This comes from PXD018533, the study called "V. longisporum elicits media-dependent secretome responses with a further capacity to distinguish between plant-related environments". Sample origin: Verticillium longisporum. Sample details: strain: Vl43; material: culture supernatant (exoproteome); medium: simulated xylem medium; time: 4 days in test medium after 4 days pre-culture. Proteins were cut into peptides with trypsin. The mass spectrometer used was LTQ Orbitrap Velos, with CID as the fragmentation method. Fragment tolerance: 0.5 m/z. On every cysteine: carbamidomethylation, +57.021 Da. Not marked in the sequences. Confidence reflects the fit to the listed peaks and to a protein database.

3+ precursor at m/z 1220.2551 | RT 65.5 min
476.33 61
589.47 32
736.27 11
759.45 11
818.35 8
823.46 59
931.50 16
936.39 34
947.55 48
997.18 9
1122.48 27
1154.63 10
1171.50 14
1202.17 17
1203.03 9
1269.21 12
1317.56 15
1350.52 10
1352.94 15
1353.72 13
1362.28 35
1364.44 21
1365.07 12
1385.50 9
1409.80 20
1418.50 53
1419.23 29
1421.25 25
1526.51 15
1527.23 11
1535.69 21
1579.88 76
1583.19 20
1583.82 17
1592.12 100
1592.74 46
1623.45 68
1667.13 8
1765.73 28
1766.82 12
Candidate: VNSISPGYIDTGLSDFVGQETQDLWLSM(+15.99)IPM(+15.99)GR [0.90]
Modified residues: oxidation on M28 and oxidation on M31; Formula: C160H248N40O54S2; Monoisotopic mass: 3657.7331 Da; Precursor mass error: +2.8 ppm; Intensity explained: 79%; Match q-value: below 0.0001; Source protein: NADP-dependent mannitol dehydrogenase like protein (BN1708_002214, A0A0G4NH77); Location: 197-229; Species: Verticillium longisporum; Measured neutral mass: 3657.743 Da; Order not fixed by the main ion series: V1-I4, S5-Y8, D10-L13, S14-F16, G18-Q22, D23-L24, P30-R33
Assigned peaks:
mz,ion
476.33,y4
589.47,y5
736.27,y6
818.35,b8
823.46,y7
931.50,b9
936.39,y8
947.55,y16++
997.18,y17++
1122.48,y9
1171.50,y20++
1269.21,b24++
1317.56,b13
1350.52,y11
1362.28,b25++
1364.44,y24++
1409.80,b26-H2O++
1418.50,b26++
1421.25,y25++
1535.69,b28++
1579.88,y13 or y28++
1583.19,b29-H2O++
1592.12,b29++
1623.45,y29++
1765.73,b17
1766.82,b17 isotope